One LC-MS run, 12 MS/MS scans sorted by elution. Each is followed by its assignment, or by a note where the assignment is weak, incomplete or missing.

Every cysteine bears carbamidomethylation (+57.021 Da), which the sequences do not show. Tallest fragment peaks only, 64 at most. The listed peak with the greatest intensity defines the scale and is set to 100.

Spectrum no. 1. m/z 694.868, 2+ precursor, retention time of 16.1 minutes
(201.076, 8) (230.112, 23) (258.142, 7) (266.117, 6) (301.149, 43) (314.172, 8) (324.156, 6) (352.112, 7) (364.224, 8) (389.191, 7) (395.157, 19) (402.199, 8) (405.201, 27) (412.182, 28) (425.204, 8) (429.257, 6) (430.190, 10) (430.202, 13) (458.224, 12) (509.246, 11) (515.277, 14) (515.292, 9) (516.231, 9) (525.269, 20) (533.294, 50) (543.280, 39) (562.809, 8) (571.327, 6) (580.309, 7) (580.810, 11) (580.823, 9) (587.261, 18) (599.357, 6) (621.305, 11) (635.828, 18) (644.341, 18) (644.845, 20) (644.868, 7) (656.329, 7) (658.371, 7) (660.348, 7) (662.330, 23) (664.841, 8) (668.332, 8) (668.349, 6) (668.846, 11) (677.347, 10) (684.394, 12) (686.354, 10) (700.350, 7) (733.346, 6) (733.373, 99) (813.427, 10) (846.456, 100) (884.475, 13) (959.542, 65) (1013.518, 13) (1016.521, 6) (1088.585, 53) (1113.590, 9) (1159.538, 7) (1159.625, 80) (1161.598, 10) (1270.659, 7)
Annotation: 405.201 y3; 533.294 y4; 662.330 y5; 733.373 y6; 846.456 y7; 959.542 y8; 1088.585 y9; 1159.625 y10; 580.309 y10(2+); 644.341 y11(2+); 230.112 b2; 301.149 b3; 430.190 b4; 543.280 b5; 1113.590 b10; 258.142 y2-18; 515.277 y4-18; 1270.659 y11-17; 635.828 y11-17(2+); 412.182 b4-18; 525.269 b5-18; 402.199 a4; 686.354 parent-17(2+); 314.172 int. AEL; 458.224 int. AEKE; 516.231 int. EKEE; 644.845 y11(2+) isotope
Sequence: TQAELIAEKEEK
Confidence: 99%
Not ruled out: n/a
Molecular formula: C59H101N15O23
Theoretical neutral mass: 1387.7195 Da

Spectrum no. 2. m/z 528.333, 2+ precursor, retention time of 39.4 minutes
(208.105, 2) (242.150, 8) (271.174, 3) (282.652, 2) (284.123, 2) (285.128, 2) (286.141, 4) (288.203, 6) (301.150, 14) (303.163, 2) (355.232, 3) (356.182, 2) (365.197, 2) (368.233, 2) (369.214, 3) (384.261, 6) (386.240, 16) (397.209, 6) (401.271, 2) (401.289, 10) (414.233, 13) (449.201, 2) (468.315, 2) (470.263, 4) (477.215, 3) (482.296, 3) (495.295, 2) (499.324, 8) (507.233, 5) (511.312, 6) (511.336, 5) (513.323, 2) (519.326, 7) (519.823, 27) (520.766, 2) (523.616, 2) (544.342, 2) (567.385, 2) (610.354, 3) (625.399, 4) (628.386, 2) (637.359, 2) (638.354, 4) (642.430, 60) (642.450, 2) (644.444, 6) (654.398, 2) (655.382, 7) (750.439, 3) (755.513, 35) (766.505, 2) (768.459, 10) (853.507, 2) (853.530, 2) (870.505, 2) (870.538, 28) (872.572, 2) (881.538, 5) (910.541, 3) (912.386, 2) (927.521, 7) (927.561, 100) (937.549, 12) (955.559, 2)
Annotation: 288.203 y2; 401.289 y3; 642.430 y5; 755.513 y6; 870.538 y7; 927.561 y8; 301.150 b3; 414.233 b4; 655.382 b6; 768.459 b7; 881.538 b8; 271.174 y2-17; 384.261 y3-17; 511.336 y4-18; 625.399 y5-17; 853.507 y7-17; 910.541 y8-17; 284.123 b3-17; 397.209 b4-17; 637.359 b6-18; 638.354 b6-17; 386.240 a4; 519.326 parent-18(2+); 519.823 parent-17(2+); 242.150 int. IQ; 286.141 int. GDI; 355.232 int. IIQ; 468.315 int. IIQI; 470.263 int. DIIQ
Sequence: KGDIIQILR
Confidence: 99%
Not ruled out: n/a
Molecular formula: C47H86N14O13
Theoretical neutral mass: 1054.6499 Da

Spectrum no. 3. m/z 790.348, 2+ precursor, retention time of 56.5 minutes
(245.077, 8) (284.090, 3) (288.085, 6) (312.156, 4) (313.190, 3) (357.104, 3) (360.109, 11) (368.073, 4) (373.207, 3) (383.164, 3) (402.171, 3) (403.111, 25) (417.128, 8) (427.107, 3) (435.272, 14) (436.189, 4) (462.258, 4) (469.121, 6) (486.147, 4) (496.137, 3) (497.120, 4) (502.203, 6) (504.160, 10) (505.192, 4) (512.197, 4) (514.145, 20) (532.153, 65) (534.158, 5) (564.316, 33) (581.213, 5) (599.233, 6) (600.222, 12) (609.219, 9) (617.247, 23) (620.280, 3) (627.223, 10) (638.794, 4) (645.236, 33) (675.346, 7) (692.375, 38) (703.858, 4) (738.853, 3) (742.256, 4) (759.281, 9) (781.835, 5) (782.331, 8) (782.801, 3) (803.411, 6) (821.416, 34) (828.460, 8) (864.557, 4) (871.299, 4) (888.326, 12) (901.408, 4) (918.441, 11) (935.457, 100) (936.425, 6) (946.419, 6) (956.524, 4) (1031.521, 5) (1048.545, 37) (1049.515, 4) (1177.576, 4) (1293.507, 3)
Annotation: 435.272 y3; 564.316 y4; 692.375 y5; 821.416 y6; 935.457 y7; 1048.545 y8; 1177.576 y9; 288.085 b3; 403.111 b4; 532.153 b5; 645.236 b6; 759.281 b7; 888.326 b8; 675.346 y5-17; 803.411 y6-18; 918.441 y7-17; 1031.521 y8-17; 514.145 b5-18; 627.223 b6-18; 742.256 b7-17; 871.299 b8-17; 504.160 a5; 617.247 a6; 781.835 parent-17(2+); 245.077 int. DE; 417.128 int. GDDE; 782.331 parent-17(2+) isotope
Sequence: DGDDEINEQEFLR
Confidence: 99%
Not ruled out: n/a
Molecular formula: C65H98N18O28
Theoretical neutral mass: 1578.6798 Da

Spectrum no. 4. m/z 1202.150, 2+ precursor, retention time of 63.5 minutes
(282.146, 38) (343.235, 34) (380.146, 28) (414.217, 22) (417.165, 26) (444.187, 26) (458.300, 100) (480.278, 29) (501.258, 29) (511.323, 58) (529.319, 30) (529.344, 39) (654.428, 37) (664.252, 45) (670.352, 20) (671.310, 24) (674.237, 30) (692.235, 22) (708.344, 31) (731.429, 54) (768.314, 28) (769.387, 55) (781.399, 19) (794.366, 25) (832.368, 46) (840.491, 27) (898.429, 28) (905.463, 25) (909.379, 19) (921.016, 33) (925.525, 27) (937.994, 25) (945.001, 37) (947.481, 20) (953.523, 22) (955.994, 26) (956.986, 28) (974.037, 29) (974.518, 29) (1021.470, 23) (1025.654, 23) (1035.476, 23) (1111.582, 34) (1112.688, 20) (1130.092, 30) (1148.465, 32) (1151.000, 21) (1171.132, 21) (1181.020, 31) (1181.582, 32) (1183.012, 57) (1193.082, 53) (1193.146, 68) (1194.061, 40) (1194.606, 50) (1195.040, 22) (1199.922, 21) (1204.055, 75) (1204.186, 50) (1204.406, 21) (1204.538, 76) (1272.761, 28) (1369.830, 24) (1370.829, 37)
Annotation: 458.300 y4; 529.344 y5; 731.429 y7; 769.387 b8; 898.429 b9; 1035.476 b10; 937.994 b18(2+); 343.235 y3-18; 511.323 y5-18; 1193.146 parent-18(2+)
Sequence: AENAIGNVEHPVTLNITTAPTLK
Confidence: 90%
Not ruled out: n/a
Molecular formula: C105H175N29O35
Theoretical neutral mass: 2402.2805 Da
Protein: Ig-like domain-containing protein (XAT740_LOCUS46702, A0A816A7B5)

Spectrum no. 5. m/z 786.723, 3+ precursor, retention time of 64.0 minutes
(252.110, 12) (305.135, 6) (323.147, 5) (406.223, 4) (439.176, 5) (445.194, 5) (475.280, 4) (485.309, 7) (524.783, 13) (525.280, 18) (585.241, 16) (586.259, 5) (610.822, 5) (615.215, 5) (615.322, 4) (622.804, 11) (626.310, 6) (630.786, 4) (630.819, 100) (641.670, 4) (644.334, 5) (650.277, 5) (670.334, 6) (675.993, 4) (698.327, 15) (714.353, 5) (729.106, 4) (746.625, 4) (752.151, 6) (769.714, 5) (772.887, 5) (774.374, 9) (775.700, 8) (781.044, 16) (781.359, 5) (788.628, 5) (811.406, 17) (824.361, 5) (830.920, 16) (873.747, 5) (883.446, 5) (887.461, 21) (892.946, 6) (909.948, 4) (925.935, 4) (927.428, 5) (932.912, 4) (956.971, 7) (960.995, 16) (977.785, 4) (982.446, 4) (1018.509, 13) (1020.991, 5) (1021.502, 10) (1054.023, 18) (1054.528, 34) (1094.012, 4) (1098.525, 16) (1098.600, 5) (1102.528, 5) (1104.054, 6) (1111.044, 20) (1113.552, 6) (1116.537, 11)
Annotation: 524.783 y9(2+); 630.819 y11(2+); 774.374 y14(2+); 830.920 y15(2+); 887.461 y16(2+); 960.995 y17(2+); 1018.509 y18(2+); 1054.023 y19(2+); 1111.044 y20(2+); 252.110 b2; 323.147 b3; 585.241 b5; 698.327 b6; 811.406 b7; 1098.525 b10; 1102.528 y20-17(2+); 305.135 b3-18; 927.428 b17-17(2+); 670.334 a6; 781.044 parent-17(3+); 1054.528 y19(2+) isotope
Sequence: HNADFIIATDPDADRFALAER
Confidence: 90%
Not ruled out: n/a
Molecular formula: C103H156N30O34
Theoretical neutral mass: 2357.1400 Da

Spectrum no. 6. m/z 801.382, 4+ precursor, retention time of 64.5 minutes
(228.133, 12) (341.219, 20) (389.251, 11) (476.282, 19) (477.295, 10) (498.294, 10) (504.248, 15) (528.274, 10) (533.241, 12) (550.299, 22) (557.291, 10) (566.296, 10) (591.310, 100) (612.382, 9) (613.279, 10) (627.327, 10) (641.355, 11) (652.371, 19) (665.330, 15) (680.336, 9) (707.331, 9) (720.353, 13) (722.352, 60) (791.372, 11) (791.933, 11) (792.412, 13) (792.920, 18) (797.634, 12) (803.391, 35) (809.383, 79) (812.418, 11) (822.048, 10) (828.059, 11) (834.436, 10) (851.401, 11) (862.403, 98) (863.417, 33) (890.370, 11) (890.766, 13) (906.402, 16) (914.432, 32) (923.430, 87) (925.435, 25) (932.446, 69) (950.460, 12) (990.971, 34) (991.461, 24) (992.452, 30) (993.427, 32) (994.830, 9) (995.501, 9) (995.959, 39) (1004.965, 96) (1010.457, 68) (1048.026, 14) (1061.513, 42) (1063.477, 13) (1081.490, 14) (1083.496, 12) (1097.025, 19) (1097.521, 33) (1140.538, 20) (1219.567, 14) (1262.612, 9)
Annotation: 389.251 y3; 476.282 y4; 591.310 y5; 722.352 y6; 809.383 y7; 923.430 y8; 1010.457 y9; 1081.490 y10; 550.299 b5; 665.330 b6; 950.460 b9; 504.248 b10(2+); 851.401 b16(2+); 1004.965 b19(2+); 1061.513 b20(2+); 1097.025 b21(2+); 1140.538 b22(2+); 791.372 y7-18; 906.402 y8-17; 992.452 y9-18; 993.427 y9-17; 1063.477 y10-18; 932.446 b9-18; 914.432 b18-18(2+); 995.959 b19-18(2+); 1097.521 b21(2+) isotope
Sequence: LEGHLDSPTGLELSHDGSYLASNSMDSTIR
Confidence: 90%
Not ruled out: n/a
Molecular formula: C134H212N38O51S
Theoretical neutral mass: 3201.4884 Da

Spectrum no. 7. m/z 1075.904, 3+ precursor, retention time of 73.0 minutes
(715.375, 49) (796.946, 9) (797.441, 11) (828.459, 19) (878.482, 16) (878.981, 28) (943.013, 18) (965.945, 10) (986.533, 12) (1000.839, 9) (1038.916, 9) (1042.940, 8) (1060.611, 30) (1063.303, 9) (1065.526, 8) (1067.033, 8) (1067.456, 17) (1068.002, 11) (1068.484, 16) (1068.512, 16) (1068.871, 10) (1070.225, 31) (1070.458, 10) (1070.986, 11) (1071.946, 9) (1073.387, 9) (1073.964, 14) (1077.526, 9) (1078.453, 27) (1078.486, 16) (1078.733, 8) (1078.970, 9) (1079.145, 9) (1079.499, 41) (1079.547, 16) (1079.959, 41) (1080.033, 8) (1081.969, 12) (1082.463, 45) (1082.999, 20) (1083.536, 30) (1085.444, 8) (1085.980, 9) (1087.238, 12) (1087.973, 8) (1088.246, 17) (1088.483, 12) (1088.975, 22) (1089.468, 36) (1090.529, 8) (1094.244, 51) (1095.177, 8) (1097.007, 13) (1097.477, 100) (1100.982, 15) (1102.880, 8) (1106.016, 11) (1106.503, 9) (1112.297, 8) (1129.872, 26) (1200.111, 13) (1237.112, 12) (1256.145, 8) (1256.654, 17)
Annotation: 715.375 y7; 828.459 y8; 1083.536 y20(2+); 1237.112 y23(2+); 1060.611 b10; 796.946 b15(2+); 878.482 b16(2+); 1200.111 y22-17(2+); 1070.225 parent-17(3+); 797.441 b15(2+) isotope; 878.981 b16(2+) isotope
Sequence: LLVAIQDGHIPANLHYKSPNTDIPGLTDGR
Confidence: 60%
Not ruled out: something else (confidence 40%)

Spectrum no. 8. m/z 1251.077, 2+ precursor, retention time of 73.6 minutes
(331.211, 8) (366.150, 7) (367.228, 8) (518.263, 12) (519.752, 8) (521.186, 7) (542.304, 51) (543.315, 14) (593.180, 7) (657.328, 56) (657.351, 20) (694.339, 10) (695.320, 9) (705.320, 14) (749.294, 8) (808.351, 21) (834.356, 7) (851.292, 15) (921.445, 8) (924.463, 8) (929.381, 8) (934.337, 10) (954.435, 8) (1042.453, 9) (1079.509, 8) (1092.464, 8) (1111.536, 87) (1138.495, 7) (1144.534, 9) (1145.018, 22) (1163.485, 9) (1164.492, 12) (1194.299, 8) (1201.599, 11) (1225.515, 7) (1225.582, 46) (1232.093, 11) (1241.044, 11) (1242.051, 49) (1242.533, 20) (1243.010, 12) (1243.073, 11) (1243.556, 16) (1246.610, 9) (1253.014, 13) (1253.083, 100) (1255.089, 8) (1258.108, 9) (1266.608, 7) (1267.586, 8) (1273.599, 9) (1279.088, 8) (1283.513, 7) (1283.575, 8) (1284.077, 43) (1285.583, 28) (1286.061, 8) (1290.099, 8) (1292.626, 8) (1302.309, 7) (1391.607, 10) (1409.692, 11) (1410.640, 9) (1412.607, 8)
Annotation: 331.211 y3; 542.304 y5; 657.328 y6; 1111.536 y10; 1225.582 y11; 705.320 b6; 834.356 b7; 1163.485 b10; 954.435 y17-18(2+); 1164.492 b10 isotope
Sequence: NVTFNEEDDVINPEDIDPNVGR
Confidence: 90%
Not ruled out: n/a
Molecular formula: C105H161N29O42
Theoretical neutral mass: 2500.1354 Da

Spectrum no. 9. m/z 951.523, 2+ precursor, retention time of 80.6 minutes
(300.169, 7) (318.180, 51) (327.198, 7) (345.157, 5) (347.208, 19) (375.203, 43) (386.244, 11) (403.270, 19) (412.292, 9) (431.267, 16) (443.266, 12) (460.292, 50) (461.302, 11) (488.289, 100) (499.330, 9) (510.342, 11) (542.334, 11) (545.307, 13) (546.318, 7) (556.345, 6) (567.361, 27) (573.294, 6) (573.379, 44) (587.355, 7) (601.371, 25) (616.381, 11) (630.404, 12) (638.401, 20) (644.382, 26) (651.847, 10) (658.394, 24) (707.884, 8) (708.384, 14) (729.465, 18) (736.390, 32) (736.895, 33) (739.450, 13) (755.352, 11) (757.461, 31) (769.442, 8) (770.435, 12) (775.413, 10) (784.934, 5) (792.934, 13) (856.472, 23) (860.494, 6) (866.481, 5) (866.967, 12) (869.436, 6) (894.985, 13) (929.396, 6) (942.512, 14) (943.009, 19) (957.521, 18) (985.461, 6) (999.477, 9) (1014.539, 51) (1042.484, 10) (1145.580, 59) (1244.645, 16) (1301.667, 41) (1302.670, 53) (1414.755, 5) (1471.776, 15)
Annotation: 510.342 y4; 567.361 y5; 638.401 y6; 769.442 y7; 856.472 y8; 957.521 y9; 1014.539 y10; 1145.580 y11; 573.294 y11(2+); 1244.645 y12; 1301.667 y13; 1414.755 y14; 707.884 y14(2+); 1471.776 y15; 736.390 y15(2+); 792.934 y16(2+); 866.481 y17(2+); 894.985 y18(2+); 318.180 b3; 431.267 b4; 488.289 b5; 601.371 b6; 658.394 b7; 757.461 b8; 300.169 b3-18; 739.450 b8-18; 403.270 a4; 460.292 a5; 573.379 a6; 729.465 a8; 942.512 parent-18(2+); 943.009 parent-17(2+); 345.157 int. GVMG; 375.203 int. GFIG; 736.895 y15(2+) isotope; 1302.670 y13 isotope
Sequence: IGFIGIGVMGTSMAGHLIK
Confidence: 99%
Not ruled out: n/a
Molecular formula: C86H144N22O22S2
Theoretical neutral mass: 1901.0267 Da

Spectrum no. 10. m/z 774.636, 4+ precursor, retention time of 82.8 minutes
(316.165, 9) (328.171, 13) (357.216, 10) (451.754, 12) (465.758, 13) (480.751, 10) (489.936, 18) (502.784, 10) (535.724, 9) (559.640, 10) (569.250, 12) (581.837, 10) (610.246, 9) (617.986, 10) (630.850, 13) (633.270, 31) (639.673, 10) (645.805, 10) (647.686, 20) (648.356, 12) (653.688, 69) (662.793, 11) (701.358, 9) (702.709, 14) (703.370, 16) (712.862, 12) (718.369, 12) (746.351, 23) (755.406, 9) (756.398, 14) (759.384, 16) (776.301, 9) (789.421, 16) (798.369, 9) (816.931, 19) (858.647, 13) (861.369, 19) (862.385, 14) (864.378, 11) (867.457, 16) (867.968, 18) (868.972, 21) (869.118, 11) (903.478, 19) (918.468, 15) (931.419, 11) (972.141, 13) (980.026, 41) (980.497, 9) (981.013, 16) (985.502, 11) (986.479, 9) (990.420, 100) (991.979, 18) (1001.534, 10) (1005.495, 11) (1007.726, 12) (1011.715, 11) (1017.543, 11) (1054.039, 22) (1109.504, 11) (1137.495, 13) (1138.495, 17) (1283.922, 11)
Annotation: 451.754 y7(2+); 980.026 y17(2+); 653.688 y17(3+); 702.709 y18(3+); 980.497 y25(3+); 633.270 b5; 746.351 b6; 861.369 b7; 990.420 b8; 1137.495 b9; 569.250 b9(2+); 357.216 int. VGSI; 701.358 int. PQTFQV; 1138.495 b9 isotope
Sequence: RMETDIDEFPQTFQVGSIVFHTEKLK
Confidence: 90%
Not ruled out: n/a
Molecular formula: C139H215N35O43S
Theoretical neutral mass: 3094.5434 Da

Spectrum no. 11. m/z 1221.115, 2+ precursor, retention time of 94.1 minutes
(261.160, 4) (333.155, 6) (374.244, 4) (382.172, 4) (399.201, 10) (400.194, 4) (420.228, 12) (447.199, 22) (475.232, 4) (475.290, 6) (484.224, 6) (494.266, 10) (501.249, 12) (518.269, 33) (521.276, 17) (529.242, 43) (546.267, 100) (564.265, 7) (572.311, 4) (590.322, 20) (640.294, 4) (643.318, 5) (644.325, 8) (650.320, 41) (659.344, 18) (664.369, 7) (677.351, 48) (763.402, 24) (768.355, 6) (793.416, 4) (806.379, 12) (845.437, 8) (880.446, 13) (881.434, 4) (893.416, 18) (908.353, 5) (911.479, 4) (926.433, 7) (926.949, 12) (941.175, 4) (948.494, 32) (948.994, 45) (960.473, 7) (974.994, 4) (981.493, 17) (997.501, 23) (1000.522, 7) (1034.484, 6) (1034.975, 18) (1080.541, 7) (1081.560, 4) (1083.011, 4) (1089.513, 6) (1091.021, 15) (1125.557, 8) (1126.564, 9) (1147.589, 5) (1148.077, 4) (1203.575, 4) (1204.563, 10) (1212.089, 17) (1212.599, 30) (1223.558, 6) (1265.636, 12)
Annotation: 494.266 y4; 664.369 y6; 793.416 y7; 880.446 y8; 981.493 y9; 1080.541 y10; 1265.636 y12; 948.494 y18(2+); 1147.589 y22(2+); 333.155 b3; 447.199 b4; 546.267 b5; 643.318 b6; 806.379 b7; 893.416 b8; 590.322 y5-17; 1081.560 y21-18(2+); 529.242 b5-17; 518.269 a5; 1212.599 parent-17(2+); 261.160 int. LF; 399.201 int. NANV; 948.994 y18(2+) isotope
Sequence: FNANVPYSGLINAVTSEGLFAEK
Confidence: 99%
Not ruled out: n/a
Molecular formula: C111H169N27O35
Theoretical neutral mass: 2440.2274 Da

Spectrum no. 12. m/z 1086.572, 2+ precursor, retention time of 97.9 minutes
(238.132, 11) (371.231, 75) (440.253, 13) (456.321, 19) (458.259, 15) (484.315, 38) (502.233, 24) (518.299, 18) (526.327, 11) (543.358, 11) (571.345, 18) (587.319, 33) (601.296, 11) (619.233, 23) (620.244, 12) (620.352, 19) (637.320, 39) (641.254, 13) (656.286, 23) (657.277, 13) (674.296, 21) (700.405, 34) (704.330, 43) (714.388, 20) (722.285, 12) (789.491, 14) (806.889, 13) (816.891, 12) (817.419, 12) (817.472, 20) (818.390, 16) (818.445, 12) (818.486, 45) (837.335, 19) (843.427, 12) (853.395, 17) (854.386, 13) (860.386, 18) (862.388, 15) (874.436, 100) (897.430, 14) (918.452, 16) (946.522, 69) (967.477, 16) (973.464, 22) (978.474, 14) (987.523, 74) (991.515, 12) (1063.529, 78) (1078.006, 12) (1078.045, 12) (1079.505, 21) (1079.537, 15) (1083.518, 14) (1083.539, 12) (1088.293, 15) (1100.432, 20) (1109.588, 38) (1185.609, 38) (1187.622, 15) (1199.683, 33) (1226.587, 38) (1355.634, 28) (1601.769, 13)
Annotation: 704.330 y6; 817.419 y7; 874.436 y8; 987.523 y9; 1199.683 y11; 674.296 b6; 860.386 b7; 973.464 b8; 1185.609 b10; 656.286 b6-18; 657.277 b6-17; 1078.045 parent-17(2+)
Sequence: TDESLQWLLVIGIQAQDSR
Confidence: 90%
Not ruled out: n/a
Molecular formula: C95H154N26O32
Theoretical neutral mass: 2171.1222 Da

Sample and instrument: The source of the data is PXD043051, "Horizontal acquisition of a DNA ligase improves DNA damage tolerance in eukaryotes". The sample was obtained from Adineta vaga. The sample: material: whole animal soluble protein extract. Protein digestion was performed with trypsin. Mass spectrometer used: timsTOF Pro.